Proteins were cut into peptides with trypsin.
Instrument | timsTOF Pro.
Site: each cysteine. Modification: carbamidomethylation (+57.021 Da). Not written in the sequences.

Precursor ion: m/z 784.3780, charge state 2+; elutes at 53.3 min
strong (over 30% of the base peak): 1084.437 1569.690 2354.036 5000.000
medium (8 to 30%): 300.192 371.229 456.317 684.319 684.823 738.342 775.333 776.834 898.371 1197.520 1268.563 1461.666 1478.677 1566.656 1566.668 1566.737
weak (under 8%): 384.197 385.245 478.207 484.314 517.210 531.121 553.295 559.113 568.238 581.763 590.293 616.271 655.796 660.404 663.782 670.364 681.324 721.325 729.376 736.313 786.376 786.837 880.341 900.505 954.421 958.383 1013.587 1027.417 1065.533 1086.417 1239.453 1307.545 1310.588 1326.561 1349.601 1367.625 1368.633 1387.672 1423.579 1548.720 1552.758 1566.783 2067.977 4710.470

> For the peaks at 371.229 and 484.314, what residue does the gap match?
The gap equals 113.085 and corresponds to leucine or isoleucine (L/I), which has a residue mass of 113.084.

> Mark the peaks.
300.192 → b3
371.229 → b4
456.317 → a5
484.314 → b5
568.238 → y4
681.324 → y5
684.319 → y12 2+
684.823 → y12 2+ M+1
738.342 → y6
898.371 → y7
1027.417 → y8
1084.437 → y9
1197.520 → y10
1268.563 → y11
1367.625 → y12
1368.633 → y12 M+1

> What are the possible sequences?
TVVALGECGLDYDR, secure, 99%